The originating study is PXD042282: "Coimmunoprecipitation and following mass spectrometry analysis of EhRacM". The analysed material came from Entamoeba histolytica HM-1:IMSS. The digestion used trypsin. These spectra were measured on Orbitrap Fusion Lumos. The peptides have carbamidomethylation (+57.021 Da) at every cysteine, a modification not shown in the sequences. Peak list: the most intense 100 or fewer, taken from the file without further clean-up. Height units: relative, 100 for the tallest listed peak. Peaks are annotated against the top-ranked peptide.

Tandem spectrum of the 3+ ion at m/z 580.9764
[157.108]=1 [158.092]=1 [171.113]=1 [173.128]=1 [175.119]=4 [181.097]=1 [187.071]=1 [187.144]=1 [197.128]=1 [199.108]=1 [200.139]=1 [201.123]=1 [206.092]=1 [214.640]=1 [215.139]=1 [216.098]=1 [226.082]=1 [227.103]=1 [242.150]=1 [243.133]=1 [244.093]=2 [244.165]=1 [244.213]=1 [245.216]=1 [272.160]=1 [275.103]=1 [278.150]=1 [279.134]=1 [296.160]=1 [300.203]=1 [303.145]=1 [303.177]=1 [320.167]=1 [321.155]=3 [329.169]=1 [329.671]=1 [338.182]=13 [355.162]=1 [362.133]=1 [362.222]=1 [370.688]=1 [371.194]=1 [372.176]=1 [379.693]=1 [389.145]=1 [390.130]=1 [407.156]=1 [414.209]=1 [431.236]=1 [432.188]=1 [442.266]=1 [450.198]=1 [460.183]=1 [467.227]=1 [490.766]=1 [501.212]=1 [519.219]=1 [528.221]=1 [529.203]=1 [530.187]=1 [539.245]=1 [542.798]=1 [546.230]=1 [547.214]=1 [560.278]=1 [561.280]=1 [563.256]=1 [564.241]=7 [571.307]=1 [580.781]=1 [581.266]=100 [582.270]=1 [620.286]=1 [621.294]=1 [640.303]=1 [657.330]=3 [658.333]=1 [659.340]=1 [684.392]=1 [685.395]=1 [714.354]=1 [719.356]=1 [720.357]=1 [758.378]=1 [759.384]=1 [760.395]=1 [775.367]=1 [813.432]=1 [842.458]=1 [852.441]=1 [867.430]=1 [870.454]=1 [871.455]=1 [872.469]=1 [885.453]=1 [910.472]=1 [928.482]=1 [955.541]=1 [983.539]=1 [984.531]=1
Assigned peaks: 157.108 y1-H2O+, 158.092 y1-NH3+, 175.119 y1+, 200.139 b2+, 272.160 internal GIT, 303.177 y2+, 320.167 y5-H2O++, 329.169 y5++, 329.671 y5++ iso1, 355.162 internal PEQ, 370.688 y6-H2O++, 372.176 internal LEE, 379.693 y6++, 414.209 y3-NH3+, 431.236 y3+, 442.266 b4+, 542.798 b10++, 560.278 y4+, 561.280 y4+ iso1, 571.307 b5+, 640.303 y5-NH3+, 657.330 y5+, 658.333 y5+ iso1, 659.340 y5+ iso2, 684.392 b6+, 685.395 b6+ iso1, 758.378 y6+, 759.384 y6+ iso1, 760.395 y6+ iso2, 813.432 b7+, 842.458 a8+, 852.441 b8-H2O+, 870.454 b8+, 871.455 b8+ iso1, 910.472 y8-H2O+, 928.482 y8+, 955.541 a9+, 983.539 b9+
Candidate peptides:
1) AKLEEIEGITPEQQR 0.99
Chemical formula: C74H125N21O27
Precursor mass error: +1.1 ppm
Intensity explained: 11%
Bonds covered: 12 of 14
Protein: Ubiquitin-like, putative (EHI_103510, C4LVJ5)
Location: 28-42
Taxon: Entamoeba histolytica
Observed mass: 1739.907 Da